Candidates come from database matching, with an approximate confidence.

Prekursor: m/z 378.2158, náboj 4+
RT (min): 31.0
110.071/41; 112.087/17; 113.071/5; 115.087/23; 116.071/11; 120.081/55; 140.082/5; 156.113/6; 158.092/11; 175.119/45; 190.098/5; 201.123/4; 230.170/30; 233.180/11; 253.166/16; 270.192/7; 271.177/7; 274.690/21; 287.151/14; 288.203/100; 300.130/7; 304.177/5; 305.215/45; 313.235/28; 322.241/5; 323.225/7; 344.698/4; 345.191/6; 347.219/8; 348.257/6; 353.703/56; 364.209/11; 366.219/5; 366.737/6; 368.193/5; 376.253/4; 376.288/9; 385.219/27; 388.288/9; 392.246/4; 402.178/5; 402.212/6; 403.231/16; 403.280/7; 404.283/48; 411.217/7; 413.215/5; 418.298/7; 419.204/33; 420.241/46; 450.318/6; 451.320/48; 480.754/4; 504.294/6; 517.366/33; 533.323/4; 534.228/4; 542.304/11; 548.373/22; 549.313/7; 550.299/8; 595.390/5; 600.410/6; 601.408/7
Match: [+304.2071]-DLRDFRDLR
ID confidence: firm
Mods: a TMTpro tag on the N-terminus
Elemental formula: C59[13C]7H109N19[15N]2O19
Calculated monoisotopic mass: 1508.8384 Da
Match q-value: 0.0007
From protein: Nuclear receptor coactivator 5 (NCOA5, Q9HCD5)
Residues: 86-94
Species: Homo sapiens
What each peak is:
110.071/41 ?; 112.087/17 imm(R-NH3); 113.071/5 ?; 115.087/23 ?; 116.071/11 ?; 120.081/55 imm(F); 140.082/5 ?; 156.113/6 ?; 158.092/11 y1-NH3+; 175.119/45 y1+; 190.098/5 ?; 201.123/4 ?; 230.170/30 ?; 233.180/11 ?; 253.166/16 ?; 270.192/7 y2-H2O+; 271.177/7 y2-NH3+; 274.690/21 ?; 287.151/14 ?; 288.203/100 y2+; 300.130/7 ?; 304.177/5 FR internal; 305.215/45 cleaved tag; 313.235/28 ?; 322.241/5 ?; 323.225/7 ?; 344.698/4 y5-H2O++; 345.191/6 y5-NH3++; 347.219/8 ?; 348.257/6 ?; 353.703/56 y5++; 364.209/11 y8+++; 366.219/5 ?; 366.737/6 ?; 368.193/5 ?; 376.253/4 ?; 376.288/9 ?; 385.219/27 y3-H2O+; 388.288/9 ?; 392.246/4 a1+; 402.178/5 ?; 402.212/6 y6-H2O++; 403.231/16 y3+; 403.280/7 ?; 404.283/48 ?; 411.217/7 y6++; 413.215/5 ?; 418.298/7 ?; 419.204/33 RDF internal; 420.241/46 b1+; 450.318/6 ?; 451.320/48 ?; 480.754/4 y7-NH3++; 504.294/6 ?; 517.366/33 ?; 533.323/4 b2+; 534.228/4 DFRD internal; 542.304/11 y4-NH3+; 548.373/22 ?; 549.313/7 ?; 550.299/8 ?; 595.390/5 ?; 600.410/6 ?; 601.408/7 ?

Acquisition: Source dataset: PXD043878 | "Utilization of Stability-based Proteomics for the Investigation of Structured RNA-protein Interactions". Taxon: Homo sapiens. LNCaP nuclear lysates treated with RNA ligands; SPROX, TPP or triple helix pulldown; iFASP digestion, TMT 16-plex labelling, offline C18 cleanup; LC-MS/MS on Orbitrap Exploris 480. Sample conditions: strain: LNCaP; material: nuclear lysate. Proteins were subjected to digestion with trypsin. Fragment spectra were generated by HCD and measured on Orbitrap Exploris 480.